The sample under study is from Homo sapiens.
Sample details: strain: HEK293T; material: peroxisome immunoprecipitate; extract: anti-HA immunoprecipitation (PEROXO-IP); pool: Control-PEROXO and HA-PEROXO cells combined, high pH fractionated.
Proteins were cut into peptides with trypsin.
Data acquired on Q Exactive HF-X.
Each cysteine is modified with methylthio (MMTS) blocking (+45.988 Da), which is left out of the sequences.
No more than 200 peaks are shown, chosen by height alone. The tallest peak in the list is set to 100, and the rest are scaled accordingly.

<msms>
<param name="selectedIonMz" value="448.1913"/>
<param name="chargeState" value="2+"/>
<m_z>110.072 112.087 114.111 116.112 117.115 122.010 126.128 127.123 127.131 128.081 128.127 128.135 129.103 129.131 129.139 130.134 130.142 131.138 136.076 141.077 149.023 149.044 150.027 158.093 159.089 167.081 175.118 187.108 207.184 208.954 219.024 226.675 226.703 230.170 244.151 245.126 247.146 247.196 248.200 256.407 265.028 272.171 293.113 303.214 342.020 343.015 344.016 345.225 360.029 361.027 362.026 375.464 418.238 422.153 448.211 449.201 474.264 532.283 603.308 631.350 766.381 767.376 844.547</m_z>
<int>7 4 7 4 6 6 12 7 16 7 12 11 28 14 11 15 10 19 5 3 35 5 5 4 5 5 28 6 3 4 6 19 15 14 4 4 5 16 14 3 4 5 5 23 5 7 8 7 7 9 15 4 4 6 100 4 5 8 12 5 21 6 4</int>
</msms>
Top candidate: CDVNDKR
Confidence: 99%
Competing matches: none
PTMs: only the fixed ones; Chemical formula: C33H58N12O13S2; Monoisotopic mass: 894.3688 Da; Mass error: -0.8 ppm; Cleavages seen: 5 of 6; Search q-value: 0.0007; Neutral mass: 894.368 Da
Fragment matches: y1 (175.118), y2 (303.214), y4 (532.283), a1 (122.010), y5 (631.350), b2 (265.028), y3 (418.238), immonium R-NH3 (112.087), y1-NH3 (158.093)